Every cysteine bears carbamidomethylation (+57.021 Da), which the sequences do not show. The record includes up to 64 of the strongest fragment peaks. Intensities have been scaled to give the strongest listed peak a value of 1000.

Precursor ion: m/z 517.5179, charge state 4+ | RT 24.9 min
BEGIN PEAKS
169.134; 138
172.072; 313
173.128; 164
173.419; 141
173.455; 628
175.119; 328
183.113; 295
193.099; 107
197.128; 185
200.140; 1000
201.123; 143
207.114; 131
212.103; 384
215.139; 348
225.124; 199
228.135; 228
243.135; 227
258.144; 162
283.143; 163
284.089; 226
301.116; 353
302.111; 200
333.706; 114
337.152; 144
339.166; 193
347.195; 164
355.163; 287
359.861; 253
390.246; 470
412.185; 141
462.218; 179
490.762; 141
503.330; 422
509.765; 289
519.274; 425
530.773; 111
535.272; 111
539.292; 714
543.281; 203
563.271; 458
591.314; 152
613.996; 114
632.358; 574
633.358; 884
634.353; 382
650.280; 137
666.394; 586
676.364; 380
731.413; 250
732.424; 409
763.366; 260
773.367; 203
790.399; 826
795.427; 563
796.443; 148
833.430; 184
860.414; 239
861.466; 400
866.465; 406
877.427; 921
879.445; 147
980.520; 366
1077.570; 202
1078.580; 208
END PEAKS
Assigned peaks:
175.119: y1
390.246: y3
503.330: y4
666.394: y5
795.427: y6
866.465: y7
980.520: y8
490.762: y8 2+
1077.570: y9
539.292: y9 2+
359.861: y9 3+
228.135: b2
530.773: y9-NH3 2+
535.272: b10-H2O 2+
200.140: a2
283.143: internal-PNA
412.185: internal-PNAE
1078.580: y9 iso1
Peptide call: NLGYKEGDLPNAEYLSKR [0.99]
Modified residues: none | Elemental formula: C91H143N25O30 | Calculated mass: 2066.0433 Da | Matched intensity: 32% | Bond coverage: 9 of 17 | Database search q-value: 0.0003 | Source protein: DegT/DnrJ/EryC1/StrS aminotransferase family protein (degT, D5RFH1) | Organism: Fusobacterium nucleatum | Order not shown by the fragments: N1-L2, G3-L9, S16-K17

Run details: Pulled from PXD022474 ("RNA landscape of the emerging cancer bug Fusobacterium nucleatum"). Source organism: Fusobacterium nucleatum subsp. nucleatum ATCC 23726. The sample: strain: ATCC 23726. Digestion: trypsin. Instrument: Orbitrap Fusion; fragmentation: HCD.